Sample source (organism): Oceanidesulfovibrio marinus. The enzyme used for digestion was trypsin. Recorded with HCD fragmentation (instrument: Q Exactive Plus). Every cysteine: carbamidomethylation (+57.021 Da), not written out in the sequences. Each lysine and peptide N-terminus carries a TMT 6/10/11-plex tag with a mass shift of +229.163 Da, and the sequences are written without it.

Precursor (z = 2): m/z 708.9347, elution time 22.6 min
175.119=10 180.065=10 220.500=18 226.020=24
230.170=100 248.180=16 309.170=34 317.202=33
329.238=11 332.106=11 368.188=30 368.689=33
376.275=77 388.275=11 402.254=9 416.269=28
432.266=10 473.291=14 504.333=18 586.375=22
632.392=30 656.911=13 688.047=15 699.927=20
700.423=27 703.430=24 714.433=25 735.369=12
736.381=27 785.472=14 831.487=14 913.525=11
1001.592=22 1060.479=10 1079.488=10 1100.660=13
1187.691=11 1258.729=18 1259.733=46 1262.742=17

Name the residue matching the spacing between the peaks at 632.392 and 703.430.
Peak-to-peak difference 71.038; matches alanine (A), residue mass 71.037.

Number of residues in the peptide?
10 residues in total.

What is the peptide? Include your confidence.
SVGLQAGAQK - confident

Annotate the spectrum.
mz,ion
376.275,y1
504.333,y2
632.392,y4
703.430,y5
831.487,y6
1001.592,y8
1100.660,y9
317.202,b1
416.269,b2
473.291,b3
586.375,b4
714.433,b5
785.472,b6
913.525,b8
388.275,a2
699.927,p-H2O 2+
700.423,p-NH3 2+
230.170,tag ion

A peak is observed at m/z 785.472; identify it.
At m/z 785.472: b6, corresponding to the first 6 residues (SVGLQA), charge 1+.